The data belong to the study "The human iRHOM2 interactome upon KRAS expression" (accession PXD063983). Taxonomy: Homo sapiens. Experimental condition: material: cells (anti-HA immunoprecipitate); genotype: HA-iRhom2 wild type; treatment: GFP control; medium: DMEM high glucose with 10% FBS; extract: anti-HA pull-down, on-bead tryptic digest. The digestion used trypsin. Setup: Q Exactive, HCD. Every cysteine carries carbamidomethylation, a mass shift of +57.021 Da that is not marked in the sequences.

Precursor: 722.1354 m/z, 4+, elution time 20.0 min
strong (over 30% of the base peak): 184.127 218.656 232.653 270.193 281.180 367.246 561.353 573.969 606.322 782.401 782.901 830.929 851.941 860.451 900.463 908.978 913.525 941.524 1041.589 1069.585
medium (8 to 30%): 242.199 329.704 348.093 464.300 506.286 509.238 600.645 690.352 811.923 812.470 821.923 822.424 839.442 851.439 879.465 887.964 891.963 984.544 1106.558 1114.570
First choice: RLPPPPPGEQPPSGSGHGRPPGARPPHR (high)
Modifications: none; Theoretical neutral mass: 2884.5070 Da; Explained intensity: 76%; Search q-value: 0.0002; Source protein: Frizzled-8 (FZD8, Q9H461); Position in protein: 166-193; Species: Homo sapiens
What each peak is: 506.286 [y4+] | 984.544 [y9+] | 811.923 [y16++] | 860.451 [y17++ +P] | 573.969 [y17+++] | 908.978 [y18++ +P] | 606.322 [y18+++] | 1114.570 [y22++] | 270.193 [b2+ +RL] | 367.246 [b3+ +P] | 184.127 [b3++] | 464.300 [b4+ +P] | 232.653 [b4++] | 561.353 [b5+ +P] | 281.180 [b5++] | 329.704 [b6++ +P] | 941.524 [b9+ +PGE] | 1069.585 [b10+ +Q] | 851.439 [y17-H2O++] | 851.941 [y17-NH3++] | 900.463 [y18-NH3++] | 242.199 [a2+] | 913.525 [a9+] | 1041.589 [a10+] | 509.238 [PPGEQ internal]